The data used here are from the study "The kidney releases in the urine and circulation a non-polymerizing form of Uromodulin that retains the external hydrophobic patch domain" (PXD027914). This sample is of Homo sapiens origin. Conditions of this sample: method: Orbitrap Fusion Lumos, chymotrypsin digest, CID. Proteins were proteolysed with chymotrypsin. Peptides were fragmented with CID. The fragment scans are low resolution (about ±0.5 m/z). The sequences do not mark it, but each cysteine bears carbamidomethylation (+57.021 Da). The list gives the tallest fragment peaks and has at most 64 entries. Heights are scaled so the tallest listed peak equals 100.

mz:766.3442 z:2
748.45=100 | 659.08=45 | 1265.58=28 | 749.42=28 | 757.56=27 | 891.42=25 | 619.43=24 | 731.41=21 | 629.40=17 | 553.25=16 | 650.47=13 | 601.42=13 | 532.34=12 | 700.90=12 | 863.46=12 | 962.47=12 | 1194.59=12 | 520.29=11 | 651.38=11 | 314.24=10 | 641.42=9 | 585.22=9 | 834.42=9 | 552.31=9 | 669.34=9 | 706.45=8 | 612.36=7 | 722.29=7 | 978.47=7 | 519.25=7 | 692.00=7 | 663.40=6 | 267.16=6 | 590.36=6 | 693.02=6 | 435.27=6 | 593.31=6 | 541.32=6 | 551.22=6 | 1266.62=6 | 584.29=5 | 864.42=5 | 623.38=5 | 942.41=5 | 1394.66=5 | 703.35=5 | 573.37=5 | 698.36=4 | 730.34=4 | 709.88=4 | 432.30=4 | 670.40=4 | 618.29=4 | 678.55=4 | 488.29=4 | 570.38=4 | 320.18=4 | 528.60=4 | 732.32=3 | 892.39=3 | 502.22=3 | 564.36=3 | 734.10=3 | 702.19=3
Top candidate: HEASEDCISRGGTL
Confidence: secure, 99%
Mods: only the fixed ones | Formula: C60H98N20O25S | Monoisotopic mass: 1530.6733 Da | Error: +0.4 ppm | Share of listed intensity explained: 27% | Backbone bonds with an ion: 9 of 13 | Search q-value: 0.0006 | Measured neutral mass: 1530.674 Da | Order not fixed by the main ion series: S4-E5, S9-G12
Identified fragments:
748.45=100 [unassigned] | 659.08=45 [unassigned] | 1265.58=28 [y12] | 749.42=28 [unassigned] | 757.56=27 [precursor-H2O²⁺] | 891.42=25 [unassigned] | 619.43=24 [unassigned] | 731.41=21 [unassigned] | 629.40=17 [unassigned] | 553.25=16 [unassigned] | 650.47=13 [b12²⁺] | 601.42=13 [unassigned] | 532.34=12 [unassigned] | 700.90=12 [b13²⁺] | 863.46=12 [y8] | 962.47=12 [unassigned] | 1194.59=12 [y11] | 520.29=11 [unassigned] | 651.38=11 [unassigned] | 314.24=10 [unassigned] | 641.42=9 [a6 or b12-H2O²⁺] | 585.22=9 [unassigned] | 834.42=9 [unassigned] | 552.31=9 [unassigned] | 669.34=9 [b6] | 706.45=8 [unassigned] | 612.36=7 [unassigned] | 722.29=7 [unassigned] | 978.47=7 [y9] | 519.25=7 [unassigned] | 692.00=7 [unassigned] | 663.40=6 [unassigned] | 267.16=6 [b2] | 590.36=6 [y6] | 693.02=6 [unassigned] | 435.27=6 [unassigned] | 593.31=6 [unassigned] | 541.32=6 [unassigned] | 551.22=6 [unassigned] | 1266.62=6 [y12+i] | 584.29=5 [unassigned] | 864.42=5 [y8+i] | 623.38=5 [unassigned] | 942.41=5 [b8] | 1394.66=5 [y13] | 703.35=5 [y7] | 573.37=5 [y6-NH3] | 698.36=4 [unassigned] | 730.34=4 [unassigned] | 709.88=4 [unassigned] | 432.30=4 [y8²⁺] | 670.40=4 [b6+i] | 618.29=4 [unassigned] | 678.55=4 [unassigned] | 488.29=4 [unassigned] | 570.38=4 [unassigned] | 320.18=4 [b3-H2O] | 528.60=4 [unassigned] | 732.32=3 [unassigned] | 892.39=3 [unassigned] | 502.22=3 [unassigned] | 564.36=3 [unassigned] | 734.10=3 [unassigned] | 702.19=3 [unassigned]